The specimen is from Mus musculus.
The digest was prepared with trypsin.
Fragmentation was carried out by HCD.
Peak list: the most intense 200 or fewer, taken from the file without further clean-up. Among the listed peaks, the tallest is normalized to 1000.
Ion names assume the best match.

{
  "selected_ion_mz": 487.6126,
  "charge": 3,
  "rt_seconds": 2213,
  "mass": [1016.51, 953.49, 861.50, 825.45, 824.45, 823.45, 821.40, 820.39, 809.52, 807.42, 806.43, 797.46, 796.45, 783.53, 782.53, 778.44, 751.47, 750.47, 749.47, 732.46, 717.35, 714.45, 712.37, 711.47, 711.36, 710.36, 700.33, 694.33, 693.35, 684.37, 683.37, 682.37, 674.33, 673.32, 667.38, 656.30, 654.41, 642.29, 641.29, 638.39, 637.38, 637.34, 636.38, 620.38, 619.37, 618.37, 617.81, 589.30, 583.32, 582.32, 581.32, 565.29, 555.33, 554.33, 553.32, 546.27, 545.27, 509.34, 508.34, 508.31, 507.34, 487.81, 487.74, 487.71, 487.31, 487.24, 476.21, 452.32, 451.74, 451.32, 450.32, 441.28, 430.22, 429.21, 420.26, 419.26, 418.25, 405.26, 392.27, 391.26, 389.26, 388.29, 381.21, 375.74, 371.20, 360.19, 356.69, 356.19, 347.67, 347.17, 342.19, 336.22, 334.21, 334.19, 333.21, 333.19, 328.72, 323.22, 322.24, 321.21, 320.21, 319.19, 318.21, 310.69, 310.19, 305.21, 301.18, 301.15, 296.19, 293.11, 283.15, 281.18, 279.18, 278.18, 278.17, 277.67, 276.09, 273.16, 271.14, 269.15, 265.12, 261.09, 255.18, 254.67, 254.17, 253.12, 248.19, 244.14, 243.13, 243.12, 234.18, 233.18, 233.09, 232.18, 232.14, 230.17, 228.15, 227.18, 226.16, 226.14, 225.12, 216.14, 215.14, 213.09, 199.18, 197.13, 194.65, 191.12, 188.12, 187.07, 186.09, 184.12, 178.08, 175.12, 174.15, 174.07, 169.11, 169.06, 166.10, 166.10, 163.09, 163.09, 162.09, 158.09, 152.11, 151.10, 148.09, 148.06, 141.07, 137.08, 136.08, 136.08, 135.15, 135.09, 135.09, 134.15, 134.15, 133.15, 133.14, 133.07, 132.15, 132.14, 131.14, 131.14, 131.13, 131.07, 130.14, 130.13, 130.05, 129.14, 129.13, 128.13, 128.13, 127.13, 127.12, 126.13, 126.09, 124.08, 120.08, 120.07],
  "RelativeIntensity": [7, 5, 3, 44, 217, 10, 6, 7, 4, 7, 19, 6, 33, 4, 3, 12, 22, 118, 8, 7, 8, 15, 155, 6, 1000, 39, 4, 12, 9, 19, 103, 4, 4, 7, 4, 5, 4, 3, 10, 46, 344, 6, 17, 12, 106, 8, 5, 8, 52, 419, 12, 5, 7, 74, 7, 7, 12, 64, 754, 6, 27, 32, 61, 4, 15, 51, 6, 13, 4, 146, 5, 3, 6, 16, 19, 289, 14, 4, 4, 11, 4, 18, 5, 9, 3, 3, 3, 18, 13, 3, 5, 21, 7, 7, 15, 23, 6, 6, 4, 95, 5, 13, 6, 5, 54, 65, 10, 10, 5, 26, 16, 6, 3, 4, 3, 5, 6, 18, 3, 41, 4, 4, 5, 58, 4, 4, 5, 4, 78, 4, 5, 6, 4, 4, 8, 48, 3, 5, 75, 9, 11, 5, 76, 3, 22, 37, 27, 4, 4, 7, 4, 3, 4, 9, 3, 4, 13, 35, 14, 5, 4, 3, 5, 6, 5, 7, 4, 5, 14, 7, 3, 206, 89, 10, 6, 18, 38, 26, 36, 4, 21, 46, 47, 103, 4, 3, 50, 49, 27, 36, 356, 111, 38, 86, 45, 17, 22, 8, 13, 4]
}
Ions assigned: reporter ion (126.13), reporter ion (127.12), reporter ion (127.13), reporter ion (128.13), reporter ion (128.13), reporter ion (129.13), reporter ion (129.14), reporter ion (130.13), reporter ion (130.14), reporter ion (131.13), reporter ion (131.14), reporter ion (131.14), reporter ion (132.14), reporter ion (132.15), reporter ion (133.14), reporter ion (133.15), reporter ion (134.15), reporter ion (134.15), reporter ion (135.15), Y immonium (136.08), Y immonium+i (137.08), internal EG-H2O (169.06), internal EG (187.07), internal EL-CO (215.14), internal EL-CO+i (216.14), internal EL-H2O (225.12), y1(2+) (226.16), internal EL (243.13), internal EL+i (244.14), y2(2+) (254.67), y2(2+)+i (255.18), internal YE-CO (265.12), internal YE (293.11), tag ion (305.21), y3-H2O(2+) (310.19), y3-H2O(2+)+i (310.69), y3(2+) (319.19), y4(2+) (375.74), a1 (391.26), b1 (419.26), b1+i (420.26), y1 (451.32), y1+i (452.32), y2 (508.34), y2+i (509.34), a2 (554.33), a2+i (555.33), b2-NH3 (565.29), b2 (582.32), b2+i (583.32), y3-H2O (619.37), y3-H2O+i (620.38), y3 (637.38), y3+i (638.39), a3 (683.37), a3+i (684.37), b3-H2O (693.35), b3-NH3 (694.33), b3 (711.36), b3+i (712.37), y4-H2O (732.46), y4 (750.47), y4+i (751.47), a4 (796.45), a4+i (797.46), b4-H2O (806.43), b4-NH3 (807.42), b4 (824.45), b4+i (825.45), y5-H2O (861.50), b5 (953.49)
ID: [+304.2071]-NYELEGK[+304.2071]
Posterior probability: 99%
Mods: a TMTpro tag on the N-terminus and a TMTpro tag on K7; Calculated mass: 1459.8168 Da; Precursor error: -0.6 ppm; Explained intensity: 82%; Backbone bonds with an ion: 6 of 6; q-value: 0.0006; Termini: one end was not made by the enzyme; Residues the ladder does not order: none